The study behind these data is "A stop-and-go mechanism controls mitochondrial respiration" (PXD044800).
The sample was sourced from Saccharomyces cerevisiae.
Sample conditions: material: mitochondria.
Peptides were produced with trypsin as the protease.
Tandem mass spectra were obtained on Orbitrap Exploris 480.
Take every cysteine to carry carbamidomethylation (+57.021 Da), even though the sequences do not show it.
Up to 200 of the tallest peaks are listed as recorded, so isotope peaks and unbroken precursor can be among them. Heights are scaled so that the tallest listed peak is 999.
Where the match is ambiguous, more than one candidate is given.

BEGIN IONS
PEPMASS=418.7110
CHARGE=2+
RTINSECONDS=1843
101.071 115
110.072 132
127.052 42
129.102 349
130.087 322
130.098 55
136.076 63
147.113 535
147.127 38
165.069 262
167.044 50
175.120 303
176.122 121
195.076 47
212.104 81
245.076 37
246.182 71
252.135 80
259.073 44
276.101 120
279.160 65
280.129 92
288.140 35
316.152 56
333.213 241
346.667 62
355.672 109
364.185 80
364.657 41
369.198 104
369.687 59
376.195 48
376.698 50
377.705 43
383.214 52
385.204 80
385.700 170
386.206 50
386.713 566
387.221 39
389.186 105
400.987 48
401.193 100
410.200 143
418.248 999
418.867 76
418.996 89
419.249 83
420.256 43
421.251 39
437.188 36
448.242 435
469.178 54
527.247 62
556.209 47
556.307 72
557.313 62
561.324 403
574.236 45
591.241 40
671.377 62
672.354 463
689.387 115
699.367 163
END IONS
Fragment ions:
| m/z | ion |
|---|---|
| 147.113 | y1 |
| 246.182 | y2 |
| 333.213 | y3 |
| 448.242 | y4 |
| 561.324 | y5 |
| 689.387 | y6 |
| 276.101 | b2 |
| 389.186 | b3 |
| 591.241 | b5 |
| 129.102 | y1-H2O |
| 130.087 | y1-NH3 |
| 671.377 | y6-H2O |
| 672.354 | y6-NH3 |
| 212.104 | b2-CH4SO |
| 259.073 | b2-NH3 |
| 527.247 | b5-CH4SO |
| 386.713 | precursor-CH4SO(2+) |
| 410.200 | precursor-NH3(2+) |
| 316.152 | int. IDS |
| 101.071 | imm. Q |
Sequences that fit:
  M[Oxidation]QIDSVK (prob. 99%)
PTMs: oxidation on M1
Elemental formula: C34H61N9O13S
Calculated monoisotopic mass: 835.4110 Da
Cleavages seen: 6 of 6
Protein: Protein FMP32, mitochondrial (FMP32, P43557)
Taxon: Saccharomyces cerevisiae
Measured neutral mass: 835.407 Da
Residues whose order the peaks leave open: none